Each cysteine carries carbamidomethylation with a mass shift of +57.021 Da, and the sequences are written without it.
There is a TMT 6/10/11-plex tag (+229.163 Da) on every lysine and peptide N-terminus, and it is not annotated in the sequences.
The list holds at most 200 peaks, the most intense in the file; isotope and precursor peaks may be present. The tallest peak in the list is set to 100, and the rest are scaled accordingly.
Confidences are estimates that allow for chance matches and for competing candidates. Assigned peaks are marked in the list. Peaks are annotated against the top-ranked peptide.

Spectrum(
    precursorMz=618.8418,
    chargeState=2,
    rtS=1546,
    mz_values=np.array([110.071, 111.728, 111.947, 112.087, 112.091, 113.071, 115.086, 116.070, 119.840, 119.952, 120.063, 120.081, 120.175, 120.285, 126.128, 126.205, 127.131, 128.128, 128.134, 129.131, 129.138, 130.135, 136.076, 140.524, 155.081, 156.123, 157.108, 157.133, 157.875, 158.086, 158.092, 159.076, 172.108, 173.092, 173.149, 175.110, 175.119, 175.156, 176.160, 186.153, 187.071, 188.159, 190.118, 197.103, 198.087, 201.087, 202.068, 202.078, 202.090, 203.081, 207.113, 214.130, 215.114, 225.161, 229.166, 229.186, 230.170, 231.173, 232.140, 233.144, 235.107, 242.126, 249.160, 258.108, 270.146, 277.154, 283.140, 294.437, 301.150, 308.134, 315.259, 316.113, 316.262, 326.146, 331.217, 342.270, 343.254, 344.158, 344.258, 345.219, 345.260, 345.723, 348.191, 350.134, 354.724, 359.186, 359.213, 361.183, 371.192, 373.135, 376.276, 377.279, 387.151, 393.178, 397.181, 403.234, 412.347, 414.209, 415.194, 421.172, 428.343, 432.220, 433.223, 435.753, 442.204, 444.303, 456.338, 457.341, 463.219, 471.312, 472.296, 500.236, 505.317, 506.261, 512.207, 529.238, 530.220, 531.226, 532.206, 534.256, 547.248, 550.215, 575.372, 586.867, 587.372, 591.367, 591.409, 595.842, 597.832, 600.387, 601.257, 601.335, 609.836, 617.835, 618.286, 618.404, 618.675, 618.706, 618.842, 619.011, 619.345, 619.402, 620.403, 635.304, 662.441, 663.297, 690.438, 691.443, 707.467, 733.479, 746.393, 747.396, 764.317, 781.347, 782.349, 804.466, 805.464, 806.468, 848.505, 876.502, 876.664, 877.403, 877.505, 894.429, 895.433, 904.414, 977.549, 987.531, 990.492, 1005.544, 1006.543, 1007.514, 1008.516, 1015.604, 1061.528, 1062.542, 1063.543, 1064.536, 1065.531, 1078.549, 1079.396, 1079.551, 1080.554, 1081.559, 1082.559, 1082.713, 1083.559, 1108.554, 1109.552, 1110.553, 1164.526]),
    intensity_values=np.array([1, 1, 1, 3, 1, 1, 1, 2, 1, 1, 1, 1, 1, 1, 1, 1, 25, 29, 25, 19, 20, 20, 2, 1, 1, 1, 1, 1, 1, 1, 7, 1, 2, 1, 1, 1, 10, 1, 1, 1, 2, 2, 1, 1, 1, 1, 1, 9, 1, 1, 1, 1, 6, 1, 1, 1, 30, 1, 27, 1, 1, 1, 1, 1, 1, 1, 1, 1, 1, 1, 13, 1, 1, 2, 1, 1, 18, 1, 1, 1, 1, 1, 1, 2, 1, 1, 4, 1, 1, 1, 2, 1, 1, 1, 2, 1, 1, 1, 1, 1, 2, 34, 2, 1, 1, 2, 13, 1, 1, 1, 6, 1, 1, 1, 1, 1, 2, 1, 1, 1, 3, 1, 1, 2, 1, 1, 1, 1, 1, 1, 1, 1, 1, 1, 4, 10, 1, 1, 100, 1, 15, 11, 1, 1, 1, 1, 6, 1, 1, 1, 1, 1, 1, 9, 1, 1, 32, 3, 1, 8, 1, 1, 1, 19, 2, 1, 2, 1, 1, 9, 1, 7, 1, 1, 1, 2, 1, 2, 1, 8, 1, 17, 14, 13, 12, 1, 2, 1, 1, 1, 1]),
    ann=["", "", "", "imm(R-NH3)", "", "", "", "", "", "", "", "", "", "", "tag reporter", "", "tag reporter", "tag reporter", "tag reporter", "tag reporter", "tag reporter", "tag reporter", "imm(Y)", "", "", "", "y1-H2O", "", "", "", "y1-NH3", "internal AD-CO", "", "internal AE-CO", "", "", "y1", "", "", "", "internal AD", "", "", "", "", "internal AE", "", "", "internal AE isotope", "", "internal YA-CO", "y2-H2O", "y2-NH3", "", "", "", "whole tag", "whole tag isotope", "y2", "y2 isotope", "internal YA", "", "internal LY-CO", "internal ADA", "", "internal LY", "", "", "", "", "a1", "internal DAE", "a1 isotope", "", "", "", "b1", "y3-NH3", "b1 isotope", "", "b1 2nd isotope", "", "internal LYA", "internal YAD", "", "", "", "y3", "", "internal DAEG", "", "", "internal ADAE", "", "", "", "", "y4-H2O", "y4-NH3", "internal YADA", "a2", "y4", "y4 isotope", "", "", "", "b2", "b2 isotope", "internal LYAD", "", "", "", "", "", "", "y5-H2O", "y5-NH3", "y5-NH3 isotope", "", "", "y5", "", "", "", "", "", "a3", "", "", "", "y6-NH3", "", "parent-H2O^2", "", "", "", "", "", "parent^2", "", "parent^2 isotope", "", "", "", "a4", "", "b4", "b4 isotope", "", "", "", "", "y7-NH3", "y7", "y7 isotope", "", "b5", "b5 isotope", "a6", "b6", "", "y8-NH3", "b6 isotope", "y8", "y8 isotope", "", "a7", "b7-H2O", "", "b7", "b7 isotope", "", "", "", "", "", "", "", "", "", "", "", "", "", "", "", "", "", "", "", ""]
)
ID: ILYADAEGR
Est. probability: 99%
Other possibilities: none
Mods: only the fixed ones
Chemical formula: C52[13C]4H90N13[15N]O17
Calculated mass: 1235.6713 Da
Intensity explained: 76%
Neutral mass: 1235.669 Da

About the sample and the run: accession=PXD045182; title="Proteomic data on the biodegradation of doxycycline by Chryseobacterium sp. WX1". Taxon: Chryseobacterium sp. P567. The sample: strain: WX1; material: cells; time: 24 h; medium: doxycycline degradation medium. Protein digestion was performed with trypsin. The fragmentation method was HCD, and the measurements were made on Orbitrap Exploris 480.